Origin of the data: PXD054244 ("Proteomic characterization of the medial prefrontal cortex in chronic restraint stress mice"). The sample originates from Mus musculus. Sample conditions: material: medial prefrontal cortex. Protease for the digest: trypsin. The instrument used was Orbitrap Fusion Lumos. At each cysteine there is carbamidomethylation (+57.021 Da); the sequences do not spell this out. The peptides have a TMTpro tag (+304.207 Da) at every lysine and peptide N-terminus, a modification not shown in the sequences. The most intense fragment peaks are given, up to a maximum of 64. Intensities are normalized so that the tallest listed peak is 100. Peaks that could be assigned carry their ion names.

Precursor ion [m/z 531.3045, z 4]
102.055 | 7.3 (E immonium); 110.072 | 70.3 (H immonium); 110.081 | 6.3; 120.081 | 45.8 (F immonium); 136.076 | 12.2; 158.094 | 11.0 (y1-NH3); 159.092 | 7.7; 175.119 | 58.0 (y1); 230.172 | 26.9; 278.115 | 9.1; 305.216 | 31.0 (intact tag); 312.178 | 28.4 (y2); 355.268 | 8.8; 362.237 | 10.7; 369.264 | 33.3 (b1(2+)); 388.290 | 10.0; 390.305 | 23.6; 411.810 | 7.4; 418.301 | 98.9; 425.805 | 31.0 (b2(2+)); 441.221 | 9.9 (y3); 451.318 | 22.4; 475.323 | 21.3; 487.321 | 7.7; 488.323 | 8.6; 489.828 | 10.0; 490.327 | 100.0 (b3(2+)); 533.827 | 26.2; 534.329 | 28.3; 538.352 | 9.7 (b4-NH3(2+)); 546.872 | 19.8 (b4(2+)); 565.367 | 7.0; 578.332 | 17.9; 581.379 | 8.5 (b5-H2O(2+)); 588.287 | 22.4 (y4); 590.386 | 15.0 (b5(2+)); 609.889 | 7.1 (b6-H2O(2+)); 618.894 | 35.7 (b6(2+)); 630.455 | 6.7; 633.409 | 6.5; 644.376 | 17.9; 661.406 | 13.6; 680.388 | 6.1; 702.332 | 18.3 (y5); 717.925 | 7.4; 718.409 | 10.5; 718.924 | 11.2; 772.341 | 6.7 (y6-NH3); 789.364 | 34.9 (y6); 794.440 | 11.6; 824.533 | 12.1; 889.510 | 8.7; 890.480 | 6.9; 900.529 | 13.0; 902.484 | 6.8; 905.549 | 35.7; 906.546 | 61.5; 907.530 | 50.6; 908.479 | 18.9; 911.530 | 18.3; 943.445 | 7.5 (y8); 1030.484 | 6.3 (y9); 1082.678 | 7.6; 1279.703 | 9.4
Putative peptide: KIEISGPSNFEHR
Est. probability: 99%
Mods: only the fixed ones; Formula: C82[13C]14H154N22[15N]4O27; Monoisotopic mass: 2121.1828 Da; Precursor error: +2.9 ppm; Matched intensity: 46%; Bonds covered: 12 of 12; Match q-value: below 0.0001; Protein: Serine/threonine-protein kinase PAK 5 (Pak5, Q8C015); Location: 8-20; Measured neutral mass: 2121.189 Da